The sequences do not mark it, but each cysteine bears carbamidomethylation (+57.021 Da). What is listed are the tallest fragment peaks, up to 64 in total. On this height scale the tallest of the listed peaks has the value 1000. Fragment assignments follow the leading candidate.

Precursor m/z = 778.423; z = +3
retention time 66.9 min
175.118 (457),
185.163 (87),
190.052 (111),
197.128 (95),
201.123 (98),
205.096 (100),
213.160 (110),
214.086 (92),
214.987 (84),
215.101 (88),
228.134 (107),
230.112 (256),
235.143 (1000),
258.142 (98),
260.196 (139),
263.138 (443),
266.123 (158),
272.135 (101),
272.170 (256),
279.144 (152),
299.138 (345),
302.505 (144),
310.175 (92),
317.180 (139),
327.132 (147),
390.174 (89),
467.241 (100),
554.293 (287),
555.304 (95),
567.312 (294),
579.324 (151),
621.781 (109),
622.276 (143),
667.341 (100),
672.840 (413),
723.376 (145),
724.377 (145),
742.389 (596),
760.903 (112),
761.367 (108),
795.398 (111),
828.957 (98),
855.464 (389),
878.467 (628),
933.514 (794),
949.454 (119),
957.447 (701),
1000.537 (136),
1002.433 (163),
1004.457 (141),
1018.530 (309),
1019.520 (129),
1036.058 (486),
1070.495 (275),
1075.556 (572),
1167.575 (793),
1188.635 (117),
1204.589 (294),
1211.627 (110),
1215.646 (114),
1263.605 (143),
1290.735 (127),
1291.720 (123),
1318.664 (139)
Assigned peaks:
* 175.118 = y1+ +R
* 579.324 = y4+ +LYQ
* 742.389 = y5+ +Y
* 855.464 = y6+ +I
* 1018.530 = y7+ +Y
* 1075.556 = y8+ +G
* 1188.635 = y9+ +L
* 1000.537 = y16++
* 1036.058 = y17++ +A
* 263.138 = b2+ +VY
* 235.143 = a2+
Peptide call: VYASEKPLKELGYIYLYQR (99%)
Molecular formula: C111H169N25O30
Share of listed intensity explained: 31%
Protein match: Ubiquitin carboxyl-terminal hydrolase (100122689, A0A7M7TC85)
Location: 780-798
Measured neutral mass: 2332.247 Da
Stretches of unproven order: V1-Y2, S4-E10, L16-Q18

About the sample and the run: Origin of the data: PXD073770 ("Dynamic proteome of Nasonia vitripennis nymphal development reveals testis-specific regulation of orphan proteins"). The sample analysed here came from Nasonia vitripennis. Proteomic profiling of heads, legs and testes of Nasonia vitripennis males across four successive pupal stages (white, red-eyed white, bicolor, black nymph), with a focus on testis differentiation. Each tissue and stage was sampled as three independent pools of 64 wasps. For digestion, trypsin was used. Which instrument? Q Exactive HF.